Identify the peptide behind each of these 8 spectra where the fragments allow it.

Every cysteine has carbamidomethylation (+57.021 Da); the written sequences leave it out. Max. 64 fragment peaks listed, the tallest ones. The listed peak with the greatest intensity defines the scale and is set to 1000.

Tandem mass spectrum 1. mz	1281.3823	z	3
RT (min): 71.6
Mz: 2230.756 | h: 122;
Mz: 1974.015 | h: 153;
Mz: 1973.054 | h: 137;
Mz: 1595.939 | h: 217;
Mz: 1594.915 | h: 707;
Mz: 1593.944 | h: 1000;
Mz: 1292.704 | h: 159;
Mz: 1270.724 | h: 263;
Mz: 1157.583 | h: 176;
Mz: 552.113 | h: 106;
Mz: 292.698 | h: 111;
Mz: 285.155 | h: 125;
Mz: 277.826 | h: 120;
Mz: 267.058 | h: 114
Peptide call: VANVELYYRAIQFYLEFKPLLLNDLLMVLSPR isolated at M+1
Reliability: uncertain, 60%
Fragment ions:
- 285.155: b(3)
- 1270.724: y(11)
- 1292.704: b(11)
- 1593.944: y(14)

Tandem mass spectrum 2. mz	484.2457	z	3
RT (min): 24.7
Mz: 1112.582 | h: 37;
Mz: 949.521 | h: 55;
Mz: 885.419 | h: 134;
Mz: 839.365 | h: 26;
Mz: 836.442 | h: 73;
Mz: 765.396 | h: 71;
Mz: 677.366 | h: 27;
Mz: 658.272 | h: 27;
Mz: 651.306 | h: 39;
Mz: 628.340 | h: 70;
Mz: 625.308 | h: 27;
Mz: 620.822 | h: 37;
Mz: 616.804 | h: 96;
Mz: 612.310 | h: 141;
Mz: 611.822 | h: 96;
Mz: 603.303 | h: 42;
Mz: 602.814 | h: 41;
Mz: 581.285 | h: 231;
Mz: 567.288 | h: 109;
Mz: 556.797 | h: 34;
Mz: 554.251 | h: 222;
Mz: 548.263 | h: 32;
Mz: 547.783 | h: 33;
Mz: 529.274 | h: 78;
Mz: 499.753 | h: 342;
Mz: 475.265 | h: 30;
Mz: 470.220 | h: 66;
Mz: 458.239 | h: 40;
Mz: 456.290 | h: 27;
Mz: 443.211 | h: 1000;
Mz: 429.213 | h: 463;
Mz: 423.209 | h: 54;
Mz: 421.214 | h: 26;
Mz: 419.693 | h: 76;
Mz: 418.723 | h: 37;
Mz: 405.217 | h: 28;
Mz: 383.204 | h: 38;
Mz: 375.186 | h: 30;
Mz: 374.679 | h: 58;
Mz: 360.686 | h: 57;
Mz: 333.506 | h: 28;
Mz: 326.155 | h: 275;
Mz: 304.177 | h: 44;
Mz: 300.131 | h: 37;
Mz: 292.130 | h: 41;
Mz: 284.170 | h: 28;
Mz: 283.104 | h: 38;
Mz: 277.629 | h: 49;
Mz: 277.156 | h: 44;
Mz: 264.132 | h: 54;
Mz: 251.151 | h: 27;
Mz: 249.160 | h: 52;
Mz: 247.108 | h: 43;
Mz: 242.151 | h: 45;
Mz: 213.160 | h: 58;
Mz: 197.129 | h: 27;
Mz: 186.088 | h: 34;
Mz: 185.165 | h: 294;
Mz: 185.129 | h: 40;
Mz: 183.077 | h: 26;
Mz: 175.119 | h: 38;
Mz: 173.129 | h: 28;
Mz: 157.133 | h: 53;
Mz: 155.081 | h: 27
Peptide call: RHEMPPHIYAIS
Reliability: secure, 99%
Modifications: none; Monoisotopic mass: 1449.7187 Da; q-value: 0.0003; From protein: Myosin-10 (MYH10, P35580); Taxon: Homo sapiens; Stretches of unproven order: R1-E3, I11-S12
Fragment ions:
- 157.133: AI-CO internal
- 185.129: AI internal
- 249.160: IY-CO internal
- 251.151: HI internal
- 277.156: IY internal
- 277.629: b(4)^2
- 326.155: b(5)^2
- 374.679: b(6)^2
- 423.209: b(3)
- 443.211: b(7)^2
- 499.753: b(8)^2
- 554.251: b(4)
- 581.285: b(9)^2
- 616.804: b(10)^2
- 651.306: b(5)
- 885.419: b(7)

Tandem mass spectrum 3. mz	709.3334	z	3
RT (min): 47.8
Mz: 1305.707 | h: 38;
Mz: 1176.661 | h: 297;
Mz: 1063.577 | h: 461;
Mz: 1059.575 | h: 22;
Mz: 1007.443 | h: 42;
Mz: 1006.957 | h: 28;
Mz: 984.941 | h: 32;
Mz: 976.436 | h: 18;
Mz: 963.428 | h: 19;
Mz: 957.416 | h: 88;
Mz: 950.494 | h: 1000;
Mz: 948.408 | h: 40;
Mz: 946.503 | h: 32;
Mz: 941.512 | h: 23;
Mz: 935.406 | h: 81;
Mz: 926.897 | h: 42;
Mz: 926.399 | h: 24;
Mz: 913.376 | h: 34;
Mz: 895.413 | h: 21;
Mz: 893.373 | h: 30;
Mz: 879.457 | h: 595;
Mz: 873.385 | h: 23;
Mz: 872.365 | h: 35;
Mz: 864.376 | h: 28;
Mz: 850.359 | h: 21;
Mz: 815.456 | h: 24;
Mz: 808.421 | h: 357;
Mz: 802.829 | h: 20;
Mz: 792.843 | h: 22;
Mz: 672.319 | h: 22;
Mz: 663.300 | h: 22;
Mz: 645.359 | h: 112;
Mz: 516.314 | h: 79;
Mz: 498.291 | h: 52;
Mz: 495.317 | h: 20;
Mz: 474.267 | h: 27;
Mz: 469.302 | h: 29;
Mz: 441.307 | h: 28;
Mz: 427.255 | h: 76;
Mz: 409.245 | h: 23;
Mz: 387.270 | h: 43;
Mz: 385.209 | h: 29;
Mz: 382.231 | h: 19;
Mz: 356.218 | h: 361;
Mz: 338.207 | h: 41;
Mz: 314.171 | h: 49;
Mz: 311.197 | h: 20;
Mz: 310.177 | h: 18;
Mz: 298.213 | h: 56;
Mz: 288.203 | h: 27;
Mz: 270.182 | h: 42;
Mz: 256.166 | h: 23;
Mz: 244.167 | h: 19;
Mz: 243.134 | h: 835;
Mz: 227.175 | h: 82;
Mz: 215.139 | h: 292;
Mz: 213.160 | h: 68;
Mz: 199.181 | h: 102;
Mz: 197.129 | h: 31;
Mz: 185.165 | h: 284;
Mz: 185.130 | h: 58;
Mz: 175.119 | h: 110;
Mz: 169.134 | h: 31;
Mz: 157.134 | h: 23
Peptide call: not identified

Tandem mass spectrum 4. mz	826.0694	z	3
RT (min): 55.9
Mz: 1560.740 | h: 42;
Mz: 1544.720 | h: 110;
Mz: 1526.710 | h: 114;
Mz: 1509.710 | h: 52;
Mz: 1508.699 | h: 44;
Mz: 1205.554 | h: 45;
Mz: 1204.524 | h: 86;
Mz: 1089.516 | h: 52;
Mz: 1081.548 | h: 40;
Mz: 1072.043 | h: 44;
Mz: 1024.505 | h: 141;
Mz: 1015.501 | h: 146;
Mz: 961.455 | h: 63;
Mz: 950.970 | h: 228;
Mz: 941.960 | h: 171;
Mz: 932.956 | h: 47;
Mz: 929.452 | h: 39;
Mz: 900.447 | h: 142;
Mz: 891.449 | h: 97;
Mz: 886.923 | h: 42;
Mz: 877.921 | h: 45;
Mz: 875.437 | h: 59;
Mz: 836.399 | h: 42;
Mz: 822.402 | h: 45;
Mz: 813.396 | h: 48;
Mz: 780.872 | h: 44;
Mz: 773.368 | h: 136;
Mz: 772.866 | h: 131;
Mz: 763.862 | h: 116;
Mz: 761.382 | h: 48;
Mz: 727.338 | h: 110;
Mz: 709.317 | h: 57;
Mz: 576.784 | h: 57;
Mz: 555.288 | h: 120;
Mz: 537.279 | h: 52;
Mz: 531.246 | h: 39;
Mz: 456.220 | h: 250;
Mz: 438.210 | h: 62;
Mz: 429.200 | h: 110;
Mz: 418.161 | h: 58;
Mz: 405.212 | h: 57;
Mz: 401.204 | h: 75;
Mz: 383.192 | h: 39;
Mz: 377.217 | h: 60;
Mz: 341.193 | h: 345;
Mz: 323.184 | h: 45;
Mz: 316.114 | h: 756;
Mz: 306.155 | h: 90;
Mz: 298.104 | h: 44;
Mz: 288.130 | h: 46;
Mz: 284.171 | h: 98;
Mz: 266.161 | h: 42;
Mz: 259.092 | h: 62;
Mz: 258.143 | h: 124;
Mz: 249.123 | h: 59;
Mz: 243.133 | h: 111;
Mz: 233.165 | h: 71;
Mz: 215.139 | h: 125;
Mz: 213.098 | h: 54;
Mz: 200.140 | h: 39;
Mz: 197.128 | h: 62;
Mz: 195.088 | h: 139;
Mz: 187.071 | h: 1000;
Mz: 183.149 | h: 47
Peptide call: not identified

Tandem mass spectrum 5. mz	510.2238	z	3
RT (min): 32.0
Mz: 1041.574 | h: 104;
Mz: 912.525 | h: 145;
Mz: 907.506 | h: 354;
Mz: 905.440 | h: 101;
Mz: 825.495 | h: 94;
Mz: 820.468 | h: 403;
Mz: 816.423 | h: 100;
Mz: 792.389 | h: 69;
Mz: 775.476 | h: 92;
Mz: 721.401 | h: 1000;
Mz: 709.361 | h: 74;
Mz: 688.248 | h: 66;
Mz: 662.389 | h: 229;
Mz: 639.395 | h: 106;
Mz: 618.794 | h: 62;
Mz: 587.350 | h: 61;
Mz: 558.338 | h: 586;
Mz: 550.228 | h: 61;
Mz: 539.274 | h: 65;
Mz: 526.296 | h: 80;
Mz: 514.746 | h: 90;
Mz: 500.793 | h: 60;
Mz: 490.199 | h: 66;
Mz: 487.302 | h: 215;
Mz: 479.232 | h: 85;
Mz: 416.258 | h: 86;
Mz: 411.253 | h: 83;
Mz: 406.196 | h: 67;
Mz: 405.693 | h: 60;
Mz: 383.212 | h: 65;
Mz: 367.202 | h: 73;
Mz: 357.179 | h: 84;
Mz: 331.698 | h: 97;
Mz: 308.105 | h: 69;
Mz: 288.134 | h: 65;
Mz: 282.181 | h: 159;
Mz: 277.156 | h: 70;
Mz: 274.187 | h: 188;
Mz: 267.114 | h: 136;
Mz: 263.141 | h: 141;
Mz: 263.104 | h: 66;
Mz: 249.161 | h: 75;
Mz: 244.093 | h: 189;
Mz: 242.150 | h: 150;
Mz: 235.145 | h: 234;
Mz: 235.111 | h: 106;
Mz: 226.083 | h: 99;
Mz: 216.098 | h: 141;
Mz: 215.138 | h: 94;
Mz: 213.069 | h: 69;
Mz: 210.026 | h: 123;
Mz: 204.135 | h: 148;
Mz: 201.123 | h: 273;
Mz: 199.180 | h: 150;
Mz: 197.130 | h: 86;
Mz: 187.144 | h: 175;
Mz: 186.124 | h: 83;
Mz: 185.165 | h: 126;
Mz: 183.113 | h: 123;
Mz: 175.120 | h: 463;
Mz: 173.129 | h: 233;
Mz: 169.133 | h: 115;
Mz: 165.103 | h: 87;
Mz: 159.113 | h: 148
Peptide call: CPENAFFLDHVR with an aluminium ion in place of three protons (+23.958 Da); the site is not settled
Reliability: uncertain, 40%
Fragment ions:
- 175.120: y(1)
- 274.187: y(2)
- 405.693: y(6)^2
- 411.253: y(3)
- 479.232: y(7)^2
- 514.746: y(8)^2
- 550.228: y(4)
- 792.389: y(6)-H2O

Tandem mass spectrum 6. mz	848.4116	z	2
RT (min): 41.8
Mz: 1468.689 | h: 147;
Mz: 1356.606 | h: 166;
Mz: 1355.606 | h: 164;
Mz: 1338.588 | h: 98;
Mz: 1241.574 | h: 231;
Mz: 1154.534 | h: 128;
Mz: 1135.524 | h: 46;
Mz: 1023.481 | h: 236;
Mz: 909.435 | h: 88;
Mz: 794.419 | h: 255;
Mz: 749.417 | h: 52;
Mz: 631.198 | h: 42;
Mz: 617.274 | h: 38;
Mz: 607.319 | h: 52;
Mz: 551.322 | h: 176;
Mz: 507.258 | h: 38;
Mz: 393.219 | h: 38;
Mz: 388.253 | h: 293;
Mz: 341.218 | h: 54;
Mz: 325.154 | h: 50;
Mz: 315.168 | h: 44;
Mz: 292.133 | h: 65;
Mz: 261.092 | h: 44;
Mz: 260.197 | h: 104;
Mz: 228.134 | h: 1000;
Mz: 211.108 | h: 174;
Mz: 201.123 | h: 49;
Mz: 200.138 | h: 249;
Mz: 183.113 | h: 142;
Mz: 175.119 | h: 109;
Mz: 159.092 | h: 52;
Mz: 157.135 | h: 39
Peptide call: INLNSMNDGWYGALK
Reliability: secure, 99%
Modifications: none; Monoisotopic mass: 1694.8086 Da; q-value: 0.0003; From protein: Tight junction protein 1 (TJP1, Q07157); Taxon: Homo sapiens; Stretches of unproven order: I1-N2, G9-W10, G12-A13, L14-K15
Fragment ions:
- 159.092: Imm-W
- 200.138: a(2)
- 211.108: b(2)-NH3
- 228.134: b(2)
- 260.197: y(2)
- 315.168: LNS internal
- 341.218: b(3)
- 388.253: y(4)
- 551.322: y(5)
- 794.419: y(7)
- 909.435: y(8)
- 1023.481: y(9)
- 1154.534: y(10)
- 1241.574: y(11)
- 1338.588: y(12)-NH3
- 1355.606: y(12)
- 1356.606: y(12) 13C
- 1468.689: y(13)

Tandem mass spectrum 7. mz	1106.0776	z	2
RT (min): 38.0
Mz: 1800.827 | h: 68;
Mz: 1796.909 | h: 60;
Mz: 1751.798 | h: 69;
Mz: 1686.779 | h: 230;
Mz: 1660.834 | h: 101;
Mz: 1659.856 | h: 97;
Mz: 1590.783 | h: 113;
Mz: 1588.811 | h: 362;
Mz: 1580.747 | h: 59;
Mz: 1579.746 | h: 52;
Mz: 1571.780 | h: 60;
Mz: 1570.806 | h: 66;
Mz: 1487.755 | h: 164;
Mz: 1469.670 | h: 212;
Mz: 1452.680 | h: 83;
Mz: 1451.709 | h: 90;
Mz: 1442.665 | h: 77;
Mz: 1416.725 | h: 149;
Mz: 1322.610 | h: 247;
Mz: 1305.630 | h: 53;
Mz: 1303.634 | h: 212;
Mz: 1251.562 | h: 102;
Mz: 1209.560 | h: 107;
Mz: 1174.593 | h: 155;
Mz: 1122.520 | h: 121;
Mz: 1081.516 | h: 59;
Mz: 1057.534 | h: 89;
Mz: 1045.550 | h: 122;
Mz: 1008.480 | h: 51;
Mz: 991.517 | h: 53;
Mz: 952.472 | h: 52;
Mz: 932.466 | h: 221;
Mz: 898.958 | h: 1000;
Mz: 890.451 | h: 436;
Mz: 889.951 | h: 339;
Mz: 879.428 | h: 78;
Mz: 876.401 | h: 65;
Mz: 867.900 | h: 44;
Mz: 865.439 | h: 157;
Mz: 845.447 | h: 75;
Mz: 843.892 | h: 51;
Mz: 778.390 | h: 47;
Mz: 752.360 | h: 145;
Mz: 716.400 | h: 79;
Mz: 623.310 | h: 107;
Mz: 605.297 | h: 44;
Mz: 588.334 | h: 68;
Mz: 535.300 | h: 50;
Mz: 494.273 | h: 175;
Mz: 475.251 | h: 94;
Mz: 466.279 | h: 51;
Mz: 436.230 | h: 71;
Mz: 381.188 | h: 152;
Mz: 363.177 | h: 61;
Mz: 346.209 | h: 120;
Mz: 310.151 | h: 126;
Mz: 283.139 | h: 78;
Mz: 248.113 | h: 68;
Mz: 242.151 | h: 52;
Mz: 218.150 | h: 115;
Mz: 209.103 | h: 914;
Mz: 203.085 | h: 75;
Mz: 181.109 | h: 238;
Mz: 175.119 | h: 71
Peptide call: none found

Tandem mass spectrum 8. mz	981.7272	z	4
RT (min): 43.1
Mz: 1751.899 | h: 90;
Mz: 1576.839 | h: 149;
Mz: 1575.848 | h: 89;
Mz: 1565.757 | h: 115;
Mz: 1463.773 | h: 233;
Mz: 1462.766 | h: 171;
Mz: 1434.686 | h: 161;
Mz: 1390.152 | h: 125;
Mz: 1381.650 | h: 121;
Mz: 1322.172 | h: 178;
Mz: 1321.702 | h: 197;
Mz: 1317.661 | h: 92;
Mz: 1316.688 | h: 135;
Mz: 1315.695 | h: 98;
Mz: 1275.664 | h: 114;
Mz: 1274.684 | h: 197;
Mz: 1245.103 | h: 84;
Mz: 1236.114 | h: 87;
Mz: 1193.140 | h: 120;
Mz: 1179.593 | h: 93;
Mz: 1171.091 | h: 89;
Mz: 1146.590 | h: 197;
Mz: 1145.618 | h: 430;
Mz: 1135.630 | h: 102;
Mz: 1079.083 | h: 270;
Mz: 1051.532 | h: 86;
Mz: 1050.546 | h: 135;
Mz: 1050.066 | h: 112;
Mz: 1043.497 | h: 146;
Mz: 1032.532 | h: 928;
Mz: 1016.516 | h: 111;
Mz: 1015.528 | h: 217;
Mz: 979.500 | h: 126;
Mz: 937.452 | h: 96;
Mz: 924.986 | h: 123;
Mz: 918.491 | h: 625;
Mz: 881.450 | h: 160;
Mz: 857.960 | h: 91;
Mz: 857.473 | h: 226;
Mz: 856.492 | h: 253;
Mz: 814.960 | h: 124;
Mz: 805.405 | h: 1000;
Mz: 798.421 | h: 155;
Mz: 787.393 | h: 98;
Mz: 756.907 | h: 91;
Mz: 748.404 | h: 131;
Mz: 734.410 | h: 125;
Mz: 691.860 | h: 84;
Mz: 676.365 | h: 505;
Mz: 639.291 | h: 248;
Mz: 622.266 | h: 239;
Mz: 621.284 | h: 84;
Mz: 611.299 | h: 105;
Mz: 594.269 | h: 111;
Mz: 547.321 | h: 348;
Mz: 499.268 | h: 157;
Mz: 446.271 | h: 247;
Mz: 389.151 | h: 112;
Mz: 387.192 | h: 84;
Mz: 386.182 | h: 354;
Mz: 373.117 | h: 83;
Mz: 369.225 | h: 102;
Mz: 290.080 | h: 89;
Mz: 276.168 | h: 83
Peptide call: QMELHPDKPPILLVAGKDDMEMCELNLEETGLTR isolated at M+1
Reliability: favoured, 65%
Fragment ions:
- 276.168: y(2)
- 290.080: CE internal
- 389.151: b(3)
- 446.271: y(4)
- 547.321: y(5)
- 611.299: a(5)
- 621.284: b(5)-H2O
- 622.266: b(5)-NH3
- 639.291: b(5)
- 676.365: y(6)
- 691.860: b(12)-NH3^2
- 748.404: b(13)-NH3^2
- 756.907: b(13)^2
- 787.393: y(7)-H2O
- 805.405: y(7)
- 918.491: y(8)
- 1032.532: y(9)
- 1145.618: y(10)
- 1171.091: b(21)-NH3^2
- 1179.593: b(21)^2
- 1236.114: b(22)-H2O^2
- 1245.103: b(22)^2
- 1434.686: y(12)
- 1565.757: y(13)

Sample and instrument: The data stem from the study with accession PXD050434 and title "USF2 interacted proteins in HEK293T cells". The origin of the sample is Homo sapiens. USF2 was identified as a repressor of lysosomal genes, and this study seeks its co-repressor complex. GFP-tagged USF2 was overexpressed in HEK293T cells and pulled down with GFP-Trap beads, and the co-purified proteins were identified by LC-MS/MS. Conditions of this sample: strain: HEK293T; material: cells; genotype: overexpression of GFP-USF2; treatment: GFP-Trap pull-down (bait GFP-USF2); extract: GFP-Trap eluate. The proteins had been digested by trypsin. Instrument: Orbitrap Exploris 240 (fragmentation by HCD).